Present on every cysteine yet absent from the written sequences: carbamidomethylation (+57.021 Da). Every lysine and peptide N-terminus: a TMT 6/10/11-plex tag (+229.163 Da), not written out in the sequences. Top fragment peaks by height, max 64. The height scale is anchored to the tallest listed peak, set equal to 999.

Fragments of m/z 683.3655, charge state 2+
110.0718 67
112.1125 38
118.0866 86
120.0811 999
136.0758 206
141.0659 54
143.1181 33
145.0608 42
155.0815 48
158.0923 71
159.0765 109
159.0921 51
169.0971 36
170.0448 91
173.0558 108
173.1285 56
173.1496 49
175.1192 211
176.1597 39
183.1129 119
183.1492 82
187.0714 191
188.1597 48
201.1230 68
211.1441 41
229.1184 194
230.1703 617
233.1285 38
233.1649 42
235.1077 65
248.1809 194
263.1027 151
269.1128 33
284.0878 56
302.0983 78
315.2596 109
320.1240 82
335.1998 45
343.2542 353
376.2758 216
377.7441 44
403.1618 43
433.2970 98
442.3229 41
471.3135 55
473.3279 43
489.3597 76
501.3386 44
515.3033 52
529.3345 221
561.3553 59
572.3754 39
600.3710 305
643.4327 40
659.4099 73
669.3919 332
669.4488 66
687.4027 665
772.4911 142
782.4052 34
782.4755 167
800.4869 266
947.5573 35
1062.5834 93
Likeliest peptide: LWASLFDGEV
Reliability: 99%
Theoretical neutral mass: 1364.7179 Da | Precursor mass error: -1.1 ppm | Matched intensity: 72% | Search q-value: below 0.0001 | From protein: DUF3038 domain-containing protein (Synpcc7942_2455, Q31KD4) | Position in protein: 201-210
Annotated peaks:
118.09 → y1+
343.25 → b1+
529.33 → b2+
600.37 → b3+
687.40 → b4+
800.49 → b5+
947.56 → b6+
1062.58 → b7+
229.12 → y2-H2O+
669.39 → b4-H2O+
782.48 → b5-H2O+
315.26 → a1+
501.34 → a2+
572.38 → a3+
659.41 → a4+
772.49 → a5+
141.07 → int(AS-H2O)
145.06 → int(DG-CO)
159.08 → int(AS)
173.06 → int(DG)
173.13 → int(SL-CO)
183.11 → int(SL-H2O)
187.07 → int(GE)
201.12 → int(SL)
235.11 → int(FD-CO)
263.10 → int(FD)
284.09 → int(DGE-H2O)
302.10 → int(DGE)
320.12 → int(FDG)
120.08 → F immonium
159.09 → W immonium
230.17 → whole tag

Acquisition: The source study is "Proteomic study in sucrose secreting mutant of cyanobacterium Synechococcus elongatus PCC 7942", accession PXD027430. The sample comes from Synechococcus elongatus PCC 7942 = FACHB-805. Proteins were cut into peptides with trypsin. What were the spectra measured on? Q Exactive HF.